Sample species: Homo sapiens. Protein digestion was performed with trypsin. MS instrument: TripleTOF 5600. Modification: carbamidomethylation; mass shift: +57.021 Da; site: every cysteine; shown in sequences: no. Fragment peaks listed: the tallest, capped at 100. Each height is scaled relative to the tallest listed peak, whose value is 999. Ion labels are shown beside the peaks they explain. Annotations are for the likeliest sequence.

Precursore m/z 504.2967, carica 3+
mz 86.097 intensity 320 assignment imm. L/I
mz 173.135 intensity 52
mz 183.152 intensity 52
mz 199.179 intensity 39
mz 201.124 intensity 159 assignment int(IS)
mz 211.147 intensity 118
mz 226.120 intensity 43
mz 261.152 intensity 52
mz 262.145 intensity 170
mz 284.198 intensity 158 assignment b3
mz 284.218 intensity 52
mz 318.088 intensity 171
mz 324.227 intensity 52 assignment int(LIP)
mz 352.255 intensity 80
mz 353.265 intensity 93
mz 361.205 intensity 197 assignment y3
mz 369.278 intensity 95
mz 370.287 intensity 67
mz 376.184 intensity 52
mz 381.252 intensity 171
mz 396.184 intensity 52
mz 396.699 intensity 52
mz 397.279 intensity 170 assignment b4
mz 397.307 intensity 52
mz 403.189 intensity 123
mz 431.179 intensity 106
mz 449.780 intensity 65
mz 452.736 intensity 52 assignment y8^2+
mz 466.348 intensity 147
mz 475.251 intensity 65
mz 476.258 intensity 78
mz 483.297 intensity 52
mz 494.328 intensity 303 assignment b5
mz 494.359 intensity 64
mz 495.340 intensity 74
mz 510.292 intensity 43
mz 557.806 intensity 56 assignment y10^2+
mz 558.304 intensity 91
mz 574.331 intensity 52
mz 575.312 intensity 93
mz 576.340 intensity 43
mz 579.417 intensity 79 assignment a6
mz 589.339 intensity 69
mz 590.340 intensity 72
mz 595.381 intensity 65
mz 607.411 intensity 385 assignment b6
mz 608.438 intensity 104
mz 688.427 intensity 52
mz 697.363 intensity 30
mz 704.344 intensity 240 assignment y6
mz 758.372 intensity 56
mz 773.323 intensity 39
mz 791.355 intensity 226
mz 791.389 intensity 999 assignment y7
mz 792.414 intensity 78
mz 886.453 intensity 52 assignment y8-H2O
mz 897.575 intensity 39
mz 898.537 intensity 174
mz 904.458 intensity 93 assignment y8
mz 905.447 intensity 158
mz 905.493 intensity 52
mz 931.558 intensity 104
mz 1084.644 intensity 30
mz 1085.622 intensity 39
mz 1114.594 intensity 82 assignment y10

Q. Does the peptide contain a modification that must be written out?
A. No, there is none to report.

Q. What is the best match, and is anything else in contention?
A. LGLIPLISDDIVDK, 90%

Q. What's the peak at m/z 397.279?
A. The peak at m/z 397.279 is b4: the first 4 residues (LGLI), charge 1+.

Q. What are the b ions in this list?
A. b3, b4, b5 and b6.